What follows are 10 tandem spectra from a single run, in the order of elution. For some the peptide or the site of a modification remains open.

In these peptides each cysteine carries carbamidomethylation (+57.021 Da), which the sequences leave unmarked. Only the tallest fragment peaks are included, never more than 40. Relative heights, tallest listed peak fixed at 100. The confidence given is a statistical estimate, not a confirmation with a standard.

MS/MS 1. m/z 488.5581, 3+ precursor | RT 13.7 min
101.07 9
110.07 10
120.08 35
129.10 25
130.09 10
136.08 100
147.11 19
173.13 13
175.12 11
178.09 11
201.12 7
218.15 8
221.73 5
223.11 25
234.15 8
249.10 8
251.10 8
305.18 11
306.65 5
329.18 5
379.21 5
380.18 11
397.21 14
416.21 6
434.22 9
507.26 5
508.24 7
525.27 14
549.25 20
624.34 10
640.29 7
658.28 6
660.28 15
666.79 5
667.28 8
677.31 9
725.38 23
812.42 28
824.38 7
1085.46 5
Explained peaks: 147.11 [y(1) +K], 218.15 [y(2) +A], 305.18 [y(3) +S], 434.22 [y(4) +E], 549.25 [y(5) +D], 677.31 [y(6) +Q], 824.38 [y(7) +F], 1085.46 [y(9) +TC], 379.21 [b(3) +IQH], 640.29 [b(5) +TC], 129.10 [y(1)-H2O], 130.09 [y(1)-NH3], 201.12 [y(2)-NH3], 416.21 [y(4)-H2O], 660.28 [y(6)-NH3], 666.79 [y(11)-H2O^2], 667.28 [y(11)-NH3^2], 101.07 [Imm-Q], 110.07 [Imm-H], 120.08 [Imm-F]
Possible peptides:
1) IQHTCFQDESAK (confident, 99%)

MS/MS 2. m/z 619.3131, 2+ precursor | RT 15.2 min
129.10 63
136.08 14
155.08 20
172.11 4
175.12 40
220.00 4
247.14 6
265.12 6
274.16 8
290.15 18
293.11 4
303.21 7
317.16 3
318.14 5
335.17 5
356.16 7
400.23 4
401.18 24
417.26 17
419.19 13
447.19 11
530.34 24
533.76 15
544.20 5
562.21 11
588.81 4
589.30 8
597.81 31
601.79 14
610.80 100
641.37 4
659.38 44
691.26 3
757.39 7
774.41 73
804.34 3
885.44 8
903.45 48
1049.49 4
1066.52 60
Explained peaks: 175.12 [y(1) +R], 303.21 [y(2) +K], 417.26 [y(3) +N], 530.34 [y(4) +I], 659.38 [y(5) +E], 774.41 [y(6) +D], 903.45 [y(7) +E], 1066.52 [y(8) +Y], 533.76 [y(8)^2], 172.11 [b(1) +(+43.01)-K], 335.17 [b(2) +Y], 400.23 [y(3)-NH3], 641.37 [y(5)-H2O], 757.39 [y(6)-NH3], 885.44 [y(7)-H2O], 1049.49 [y(8)-NH3], 317.16 [b(2)-H2O], 318.14 [b(2)-NH3], 447.19 [b(3)-NH3], 562.21 [b(4)-NH3], 691.26 [b(5)-NH3], 804.34 [b(6)-NH3], 610.80 [p-NH3^2], 265.12 [int(YE-CO)], 293.11 [int(YE)], 136.08 [Imm-Y]
Possible peptides:
1) (+43.01)-KYEDEINKR (probable, 90%)

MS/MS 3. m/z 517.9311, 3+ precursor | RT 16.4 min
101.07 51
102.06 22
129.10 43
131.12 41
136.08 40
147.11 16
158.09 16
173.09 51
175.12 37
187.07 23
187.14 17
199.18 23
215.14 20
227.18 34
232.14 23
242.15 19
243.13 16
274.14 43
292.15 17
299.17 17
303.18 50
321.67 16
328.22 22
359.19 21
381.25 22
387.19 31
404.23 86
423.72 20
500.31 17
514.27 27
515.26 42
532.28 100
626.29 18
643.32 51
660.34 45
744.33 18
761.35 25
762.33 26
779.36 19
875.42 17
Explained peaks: 175.12 [y(1) +R], 232.14 [y(2) +G], 303.18 [y(3) +A], 404.23 [y(4) +T], 532.28 [y(5) +Q], 660.34 [y(6) +Q], 779.36 [b(6)], 158.09 [y(1)-NH3], 514.27 [y(5)-H2O], 515.26 [y(5)-NH3], 643.32 [y(6)-NH3], 321.67 [y(6)-H2O^2], 761.35 [b(6)-H2O], 762.33 [b(6)-NH3], 875.42 [b(7)-NH3], 101.07 [a(1)], 173.09 [int(TA)], 215.14 [int(EL-CO)], 242.15 [int(LQ)], 243.13 [int(EL)], 102.06 [Imm-E], 136.08 [Imm-Y]
Possible peptides:
1) QTKYEELQQTAGR (confident, 99%)

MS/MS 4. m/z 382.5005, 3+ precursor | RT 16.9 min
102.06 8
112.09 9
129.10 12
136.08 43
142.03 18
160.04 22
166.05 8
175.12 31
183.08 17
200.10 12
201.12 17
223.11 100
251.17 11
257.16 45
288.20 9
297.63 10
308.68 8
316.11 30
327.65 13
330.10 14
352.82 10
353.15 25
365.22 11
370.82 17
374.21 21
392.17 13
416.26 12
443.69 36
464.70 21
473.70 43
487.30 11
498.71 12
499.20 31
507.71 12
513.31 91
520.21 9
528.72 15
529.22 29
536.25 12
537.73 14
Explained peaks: 175.12 [y(1) +R], 374.21 [y(3) +AQ], 487.30 [y(4) +I], 392.17 [y(6)^2 +E(+37.95)E], 473.70 [y(7)^2 +Y], 537.73 [y(8)^2 +Q], 200.10 [b(2) +AQ], 464.70 [y(7)-H2O^2], 528.72 [y(8)-H2O^2], 529.22 [y(8)-NH3^2], 183.08 [b(2)-NH3], 102.06 [Imm-E], 112.09 [Imm-R-NH3], 136.08 [Imm-Y]
Possible peptides:
1) AQYEEIAQR and a calcium ion in place of two protons (+37.947 Da), position not fixed by the fragments (probable, 90%)

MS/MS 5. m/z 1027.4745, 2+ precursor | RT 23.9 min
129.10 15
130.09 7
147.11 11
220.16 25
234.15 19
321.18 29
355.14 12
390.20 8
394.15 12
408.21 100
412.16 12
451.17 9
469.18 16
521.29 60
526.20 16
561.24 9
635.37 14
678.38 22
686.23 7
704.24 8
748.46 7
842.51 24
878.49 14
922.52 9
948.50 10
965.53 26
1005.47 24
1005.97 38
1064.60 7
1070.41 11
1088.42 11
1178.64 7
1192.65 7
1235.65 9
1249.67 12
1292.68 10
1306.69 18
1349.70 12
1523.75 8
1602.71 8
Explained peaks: 147.11 [y(1) +K], 234.15 [y(2) +S], 321.18 [y(3) +S], 408.21 [y(4) +S], 521.29 [y(5) +I], 704.24 [b(10)], 1088.42 [b(16)], 129.10 [y(1)-H2O], 130.09 [y(1)-NH3], 390.20 [y(4)-H2O], 355.14 [b(6)-H2O], 412.16 [b(7)-H2O], 469.18 [b(8)-H2O], 526.20 [b(9)-H2O], 686.23 [b(10)-H2O], 1070.41 [b(16)-H2O]
Possible peptides:
1) SGGGGGGGGCGGGGGVSSLRISSSK as its M+2 isotope (probable, 90%)

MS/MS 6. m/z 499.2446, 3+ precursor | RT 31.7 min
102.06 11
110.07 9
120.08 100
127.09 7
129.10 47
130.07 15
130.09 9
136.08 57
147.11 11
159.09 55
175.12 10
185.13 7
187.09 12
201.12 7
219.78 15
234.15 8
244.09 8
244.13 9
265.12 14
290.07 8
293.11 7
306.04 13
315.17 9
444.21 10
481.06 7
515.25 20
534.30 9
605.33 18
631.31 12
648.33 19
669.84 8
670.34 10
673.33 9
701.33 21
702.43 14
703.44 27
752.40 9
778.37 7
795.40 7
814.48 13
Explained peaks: 147.11 [y(1) +K], 234.15 [y(2) +S], 648.33 [y(5) +NEK(+43.01)], 795.40 [y(6) +F], 244.13 [b(2) +KD], 315.17 [b(3) +A], 444.21 [b(4) +E], 515.25 [b(5) +A], 701.33 [b(6) +W], 129.10 [y(1)-H2O], 130.09 [y(1)-NH3], 631.31 [y(5)-NH3], 778.37 [y(6)-NH3], 673.33 [a(6)], 244.09 [int(NE)], 102.06 [Imm-E], 120.08 [Imm-F], 159.09 [Imm-W]
Possible peptides:
1) KDAEAWFNEK(+43.01)SK (probable, 90%)

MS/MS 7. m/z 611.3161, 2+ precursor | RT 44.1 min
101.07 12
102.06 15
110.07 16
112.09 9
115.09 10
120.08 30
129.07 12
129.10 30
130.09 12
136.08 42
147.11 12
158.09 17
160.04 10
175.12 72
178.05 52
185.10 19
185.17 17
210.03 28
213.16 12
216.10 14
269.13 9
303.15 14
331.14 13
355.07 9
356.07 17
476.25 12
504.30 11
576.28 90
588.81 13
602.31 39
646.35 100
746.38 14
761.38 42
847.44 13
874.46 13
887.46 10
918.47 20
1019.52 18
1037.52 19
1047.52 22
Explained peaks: 175.12 [y(1) +R], 476.25 [y(4) +TAE], 646.35 [y(6) +GL], 761.38 [y(7) +D], 874.46 [y(8) +L], 1037.52 [y(9) +Y], 185.10 [b(1) +(+27.99)-R], 576.28 [b(4) +YLD], 746.38 [b(6) +GL], 847.44 [b(7) +T], 918.47 [b(8) +A], 1047.52 [b(9) +E], 158.09 [y(1)-NH3], 1019.52 [y(9)-H2O], 331.14 [b(2)-NH3], 602.31 [p-H2O^2], 102.06 [Imm-E], 112.09 [Imm-R-NH3], 136.08 [Imm-Y]
Possible peptides:
1) (+27.99)-RYLDGLTAER (probable, 85%)

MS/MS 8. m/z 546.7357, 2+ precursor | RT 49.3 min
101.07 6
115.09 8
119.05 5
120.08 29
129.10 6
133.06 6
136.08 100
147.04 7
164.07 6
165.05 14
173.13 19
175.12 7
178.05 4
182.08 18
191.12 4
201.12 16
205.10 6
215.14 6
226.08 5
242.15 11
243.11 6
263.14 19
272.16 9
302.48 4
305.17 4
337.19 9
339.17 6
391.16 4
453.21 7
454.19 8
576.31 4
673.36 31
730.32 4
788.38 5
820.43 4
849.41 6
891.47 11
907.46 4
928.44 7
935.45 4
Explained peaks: 182.08 [y(1) +Y], 243.11 [b(2) +QN], 164.07 [y(1)-H2O], 226.08 [b(2)-NH3], 339.17 [b(3)-NH3], 453.21 [b(4)-H2O], 454.19 [b(4)-NH3], 730.32 [b(6)-H2O], 101.07 [a(1)], 136.08 [Imm-Y]
Possible peptides:
1) QNLDYNYY (possible, 55%)

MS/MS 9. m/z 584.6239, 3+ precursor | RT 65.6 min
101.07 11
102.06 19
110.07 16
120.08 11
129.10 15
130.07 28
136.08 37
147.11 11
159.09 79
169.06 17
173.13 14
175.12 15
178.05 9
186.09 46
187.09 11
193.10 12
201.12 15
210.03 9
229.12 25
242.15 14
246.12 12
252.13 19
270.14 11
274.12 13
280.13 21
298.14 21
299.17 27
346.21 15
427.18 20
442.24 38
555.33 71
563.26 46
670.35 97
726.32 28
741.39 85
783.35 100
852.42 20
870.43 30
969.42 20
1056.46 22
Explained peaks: 147.11 [y(1) +K], 346.21 [y(3) +AQ], 563.26 [y(5) +GC], 726.32 [y(6) +Y], 783.35 [y(7) +G], 969.42 [y(8) +W], 1056.46 [y(9) +S], 186.09 [b(2) +GQ], 299.17 [b(3) +L], 129.10 [y(1)-H2O], 169.06 [b(2)-NH3], 101.07 [Imm-Q], 136.08 [Imm-Y], 159.09 [Imm-W]
Possible peptides:
1) GQLQGIVSWGYGCAQK (confident, 99%)

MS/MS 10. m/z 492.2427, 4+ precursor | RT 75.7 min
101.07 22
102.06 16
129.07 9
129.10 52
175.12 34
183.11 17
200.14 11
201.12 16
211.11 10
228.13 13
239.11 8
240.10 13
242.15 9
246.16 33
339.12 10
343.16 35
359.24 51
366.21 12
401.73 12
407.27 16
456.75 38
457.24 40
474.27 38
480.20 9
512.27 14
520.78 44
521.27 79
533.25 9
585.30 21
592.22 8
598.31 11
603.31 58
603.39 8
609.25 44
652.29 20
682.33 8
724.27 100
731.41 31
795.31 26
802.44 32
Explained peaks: 175.12 [y(1) +R], 246.16 [y(2) +A], 359.24 [y(3) +L], 474.27 [y(4) +D], 603.31 [y(5) +E], 731.41 [y(6) +K], 366.21 [y(6)^2], 802.44 [y(7) +A], 401.73 [y(7)^2], 228.13 [b(2) +LN], 343.16 [b(3) +D], 609.25 [b(5) +LE(+23.96)], 724.27 [b(6) +D], 795.31 [b(7) +A], 682.33 [b(12)^2], 457.24 [y(4)-NH3], 585.30 [y(5)-H2O], 456.75 [y(8)-H2O^2], 520.78 [y(9)-H2O^2], 521.27 [y(9)-NH3^2], 211.11 [b(2)-NH3], 592.22 [b(5)-NH3], 200.14 [a(2)], 242.15 [int(LQ)], 101.07 [Imm-Q], 102.06 [Imm-E]
Possible peptides:
1) LNDLEDALQQAKEDLAR with an aluminium ion in place of three protons (+23.958 Da) (unlocalised) (probable, 90%)

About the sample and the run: Species of origin: Homo sapiens. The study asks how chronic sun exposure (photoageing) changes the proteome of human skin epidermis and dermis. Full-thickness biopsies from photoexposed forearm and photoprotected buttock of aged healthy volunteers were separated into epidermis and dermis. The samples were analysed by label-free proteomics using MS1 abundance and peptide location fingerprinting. Recorded for this sample: material: skin epidermis. Proteins were subjected to digestion with trypsin. Spectra from Q Exactive, fragmentation method HCD.